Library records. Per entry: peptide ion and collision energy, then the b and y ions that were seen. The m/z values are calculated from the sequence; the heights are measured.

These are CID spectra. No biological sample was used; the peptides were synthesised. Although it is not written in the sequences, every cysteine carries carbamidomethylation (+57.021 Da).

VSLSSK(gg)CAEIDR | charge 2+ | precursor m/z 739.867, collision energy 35
290.146(22) <y2>
300.192(3) <b3>
358.701(3) <b6++>
382.174(3) <y6++>
387.224(5) <b4>
403.230(32) <y3>
438.716(5) <b7++>
474.256(3) <b5>
503.243(12) <y7++>
532.273(42) <y4>
538.756(13) <b9++>
546.759(21) <y8++>
590.275(73) <y9++>
595.298(5) <b10++>
603.310(41) <y5>
646.817(100) <y10++>
690.333(58) <y11++>
716.394(40) <b6>
763.340(78) <y6>
876.424(11) <b7>
947.461(16) <b8>
1005.478(36) <y7>
1076.504(25) <b9>
1092.510(41) <y8>
1179.542(43) <y9>
1189.588(21) <b10>
1292.626(5) <y10>
1304.615(17) <b11>
1379.658(1) <y11>

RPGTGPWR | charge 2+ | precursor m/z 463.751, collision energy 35
175.119(33) <y1>
254.161(83) <b2>
283.656(11) <b6++>
376.696(17) <b7++>
385.701(28) <y7++>
412.230(17) <b4>
458.251(11) <y3>
469.252(11) <b5>
515.273(11) <y4>
566.305(6) <b6>
616.320(11) <y5>
673.342(100) <y6>
752.384(67) <b7>
770.394(94) <y7>

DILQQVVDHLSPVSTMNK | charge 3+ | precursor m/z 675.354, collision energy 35
229.118(6) <b2>
261.156(1) <y2>
342.202(5) <b3>
388.702(36) <y7++>
392.196(3) <y3>
432.218(4) <y8++>
470.261(3) <b4>
488.760(1) <y9++>
493.244(5) <y4>
524.775(28) <b9++>
557.290(5) <y10++>
580.276(13) <y5>
581.317(18) <b10++>
598.320(3) <b5>
614.803(6) <y11++>
624.833(86) <b11++>
664.337(23) <y12++>
697.388(5) <b6>
713.872(8) <y13++>
722.893(6) <b13++>
766.409(3) <b14++>
776.397(100) <y7>
777.901(59) <y14++>
796.456(3) <b7>
816.933(1) <b15++>
841.930(33) <y15++>
863.429(9) <y8>
882.453(2) <b16++>
898.472(71) <y16++>
911.483(1) <b8>
939.475(2) <b17++>
976.513(2) <y9>
1048.542(6) <b9>
1161.626(2) <b10>
1248.658(15) <b11>

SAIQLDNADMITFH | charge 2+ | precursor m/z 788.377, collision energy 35
272.160(5) <b3>
303.145(5) <y2>
400.219(10) <b4>
404.193(60) <y3>
513.303(20) <b5>
517.277(28) <y4>
628.330(11) <b6>
648.317(20) <y5>
652.801(50) <y11++>
709.343(65) <y12++>
742.373(7) <b7>
763.344(33) <y6>
813.410(13) <b8>
834.381(23) <y7>
928.437(13) <b9>
948.424(33) <y8>
1059.478(19) <b10>
1063.451(100) <y9>
1172.562(56) <b11>
1176.535(69) <y10>
1273.609(5) <b12>
1304.594(15) <y11>
1420.678(4) <b13>

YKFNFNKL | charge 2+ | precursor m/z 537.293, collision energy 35
260.197(6) <y2>
277.142(5) <b4++>
292.166(36) <b2>
374.240(6) <y3>
407.698(1) <b6++>
439.234(12) <b3>
455.761(18) <y7++>
471.745(18) <b7++>
521.308(11) <y4>
553.277(5) <b4>
635.351(18) <y5>
700.345(9) <b5>
782.420(100) <y6>
814.388(9) <b6>
910.515(3) <y7>
942.483(8) <b7>